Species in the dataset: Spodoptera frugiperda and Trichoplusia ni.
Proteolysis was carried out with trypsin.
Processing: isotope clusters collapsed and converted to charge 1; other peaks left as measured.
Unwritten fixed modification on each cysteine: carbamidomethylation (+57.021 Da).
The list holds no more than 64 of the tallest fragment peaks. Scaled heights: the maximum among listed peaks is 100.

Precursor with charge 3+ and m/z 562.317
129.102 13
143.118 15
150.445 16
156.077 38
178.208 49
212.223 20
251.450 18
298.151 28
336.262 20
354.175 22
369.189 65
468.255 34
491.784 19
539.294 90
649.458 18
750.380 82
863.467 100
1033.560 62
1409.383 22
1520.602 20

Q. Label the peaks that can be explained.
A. y1 = 156.077; y3 = 298.151; int PQQ = 354.175; y4 = 369.189; y5 = 468.255; y6 = 539.294; b7 = 750.380; b8 = 863.467; b10 = 1033.560

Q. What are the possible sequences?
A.
#1 APQQPDLLLGLAVAAAH, firm